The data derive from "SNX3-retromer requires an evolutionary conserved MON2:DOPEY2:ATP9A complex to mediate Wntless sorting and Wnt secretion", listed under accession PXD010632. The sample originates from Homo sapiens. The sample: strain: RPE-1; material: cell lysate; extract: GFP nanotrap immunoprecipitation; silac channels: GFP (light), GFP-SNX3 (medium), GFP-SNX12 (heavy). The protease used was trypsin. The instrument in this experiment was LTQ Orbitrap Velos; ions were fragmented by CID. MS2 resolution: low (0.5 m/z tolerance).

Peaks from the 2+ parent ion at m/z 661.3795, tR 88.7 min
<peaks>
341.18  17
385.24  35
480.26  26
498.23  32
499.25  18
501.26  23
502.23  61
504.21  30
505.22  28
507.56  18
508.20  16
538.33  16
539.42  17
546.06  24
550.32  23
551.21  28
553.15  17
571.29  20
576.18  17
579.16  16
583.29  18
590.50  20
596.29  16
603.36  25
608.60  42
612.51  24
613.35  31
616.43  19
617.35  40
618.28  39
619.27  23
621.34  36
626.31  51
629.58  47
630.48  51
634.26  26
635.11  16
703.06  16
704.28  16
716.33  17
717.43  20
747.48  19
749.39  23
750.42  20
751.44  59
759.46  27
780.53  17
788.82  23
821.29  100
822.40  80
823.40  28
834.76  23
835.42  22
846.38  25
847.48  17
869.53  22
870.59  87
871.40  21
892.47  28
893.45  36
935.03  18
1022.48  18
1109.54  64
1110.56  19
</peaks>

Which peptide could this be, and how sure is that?
VLSEAAISASLEK[+4.0251] (near certain)

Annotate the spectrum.
480.26 (y4), 551.21 (y5), 553.15 (b6-18), 571.29 (b6), 751.44 (y7), 822.40 (y8), 823.40 (y8 iso1), 893.45 (y9), 1022.48 (y10), 1109.54 (y11), 1110.56 (y11 iso1)

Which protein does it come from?
Fatty acid CoA ligase Acsl3 (ACSL3, O95573), residues 661 to 673.